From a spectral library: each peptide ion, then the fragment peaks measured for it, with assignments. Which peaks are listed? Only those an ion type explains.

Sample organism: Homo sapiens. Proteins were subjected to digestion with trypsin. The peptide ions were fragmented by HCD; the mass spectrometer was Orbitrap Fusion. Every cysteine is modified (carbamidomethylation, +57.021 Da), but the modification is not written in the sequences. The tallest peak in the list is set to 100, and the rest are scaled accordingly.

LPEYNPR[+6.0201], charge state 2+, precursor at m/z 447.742
181.138 : 8% <y1> / 183.150 : 6% <a2> / 261.165 : 10% <y2-NH3> / 278.193 : 9% <y2> / 391.200 : 42% <y6++>
392.232 : 9% <y3> / 555.298 : 74% <y4> / 666.330 : 7% <y5-H2O> / 684.341 : 100% <y5> / 781.392 : 52% <y6>
Chance of being right: 0.99

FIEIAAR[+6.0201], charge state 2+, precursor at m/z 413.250
120.081 : 97% <imm. F> / 143.081 : 3% <AA internal> / 164.112 : 6% <y1-NH3> / 181.139 : 17% <y1> / 185.128 : 4% <IA internal>
215.139 : 7% <IE-CO internal> / 233.165 : 50% <a2> / 235.149 : 8% <y2-NH3> / 243.133 : 7% <IE internal> / 252.175 : 2% <y2>
261.160 : 5% <b2> / 296.160 : 4% <EIA-H2O internal> / 306.185 : 8% <y3-NH3> / 314.172 : 4% <EIA internal> / 323.213 : 13% <y3>
356.217 : 2% <IEI internal> / 390.201 : 2% <b3> / 436.298 : 28% <y4> / 547.331 : 15% <y5-H2O> / 565.340 : 100% <y5>
678.426 : 17% <y6>
Chance of being right: 0.99